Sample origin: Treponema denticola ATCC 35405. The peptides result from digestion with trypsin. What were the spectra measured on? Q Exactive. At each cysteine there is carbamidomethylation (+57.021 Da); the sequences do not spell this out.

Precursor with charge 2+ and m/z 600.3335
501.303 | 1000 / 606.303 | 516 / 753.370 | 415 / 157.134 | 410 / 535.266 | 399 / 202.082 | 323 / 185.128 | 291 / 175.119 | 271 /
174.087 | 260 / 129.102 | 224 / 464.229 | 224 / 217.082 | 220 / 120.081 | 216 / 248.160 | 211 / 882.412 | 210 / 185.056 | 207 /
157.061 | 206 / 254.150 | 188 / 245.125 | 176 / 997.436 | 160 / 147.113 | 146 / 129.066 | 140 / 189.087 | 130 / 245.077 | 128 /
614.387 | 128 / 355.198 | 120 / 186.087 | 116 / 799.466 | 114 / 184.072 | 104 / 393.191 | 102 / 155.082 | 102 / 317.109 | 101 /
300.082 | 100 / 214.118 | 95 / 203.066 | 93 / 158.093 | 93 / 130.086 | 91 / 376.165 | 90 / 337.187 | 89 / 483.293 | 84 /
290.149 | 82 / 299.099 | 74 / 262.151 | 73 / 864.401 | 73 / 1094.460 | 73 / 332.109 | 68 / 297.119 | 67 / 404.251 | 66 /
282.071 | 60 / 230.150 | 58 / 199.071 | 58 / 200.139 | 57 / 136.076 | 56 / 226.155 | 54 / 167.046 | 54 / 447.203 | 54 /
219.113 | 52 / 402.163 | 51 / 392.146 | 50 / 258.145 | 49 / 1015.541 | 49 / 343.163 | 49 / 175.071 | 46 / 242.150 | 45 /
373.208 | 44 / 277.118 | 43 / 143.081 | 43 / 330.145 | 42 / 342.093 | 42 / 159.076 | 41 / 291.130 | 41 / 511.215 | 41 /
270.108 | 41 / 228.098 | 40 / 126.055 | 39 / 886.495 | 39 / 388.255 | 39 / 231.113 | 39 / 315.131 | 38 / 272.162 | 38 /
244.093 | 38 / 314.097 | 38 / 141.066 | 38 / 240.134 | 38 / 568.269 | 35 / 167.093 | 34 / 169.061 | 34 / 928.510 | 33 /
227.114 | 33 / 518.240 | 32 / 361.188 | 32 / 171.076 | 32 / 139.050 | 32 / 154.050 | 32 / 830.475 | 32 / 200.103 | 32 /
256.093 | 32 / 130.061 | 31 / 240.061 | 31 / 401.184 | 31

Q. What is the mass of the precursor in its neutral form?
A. In daltons, 1198.652, from (m/z − 1.00728) × 2.

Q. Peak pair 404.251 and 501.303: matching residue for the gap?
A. Peak-to-peak difference 97.052; matches proline (P), residue mass 97.053.

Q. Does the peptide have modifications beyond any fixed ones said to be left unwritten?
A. No, none.

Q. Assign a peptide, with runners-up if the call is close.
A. LASEGQIPGVTK
How sure: 99%
Not ruled out: none in contention

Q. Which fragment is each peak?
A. 129.10: y1-H2O; 130.09: y1-NH3; 147.11: y1; 157.13: a2; 185.13: b2; 230.15: y2-H2O; 240.13: int. GVT-H2O; 248.16: y2; 254.15: b3-H2O; 258.15: int. GVT; 272.16: b3; 297.12: int. EGQ-H2O; 315.13: int. EGQ; 355.20: int. PGVT; 402.16: int. SEGQ; 404.25: y4; 483.29: y5-H2O; 501.30: y5; 568.27: b6-H2O; 614.39: y6; 799.47: y8; 928.51: y9; 1015.54: y10

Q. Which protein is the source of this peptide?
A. Small ribosomal subunit protein uS14 (rpsZ, Q73PL9), residues 47 to 58.

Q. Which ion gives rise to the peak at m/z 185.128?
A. The peak at m/z 185.128 comes from b2, that is, the first 2 residues (LA), charge 1+.